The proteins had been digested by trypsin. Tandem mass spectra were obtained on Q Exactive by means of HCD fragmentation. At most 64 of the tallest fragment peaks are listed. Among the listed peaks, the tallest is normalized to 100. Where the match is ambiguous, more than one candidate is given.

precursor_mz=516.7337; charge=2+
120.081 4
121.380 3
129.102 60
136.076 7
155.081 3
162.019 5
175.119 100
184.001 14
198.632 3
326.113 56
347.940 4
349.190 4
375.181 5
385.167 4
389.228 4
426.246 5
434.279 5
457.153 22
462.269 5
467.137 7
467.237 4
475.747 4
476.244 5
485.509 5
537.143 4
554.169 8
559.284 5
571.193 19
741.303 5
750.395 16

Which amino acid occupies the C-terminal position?
Arginine (R)

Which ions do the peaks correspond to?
{"y1": 175.12, "y2": 326.11, "y3": 457.15, "y4": 571.19, "y6": 741.30, "b3": 349.19, "b4": 462.27, "y4-NH3": 554.17, "b5-NH3": 559.28, "a4": 434.28, "imm Y": 136.08}

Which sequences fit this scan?
KYGLNMC[Trioxidation]R
Match confidence: 0.90
Also possible: none

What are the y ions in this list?
y1, y2, y3, y4 and y6.

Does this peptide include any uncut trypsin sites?
No cut occurred after K1, so the count is 1.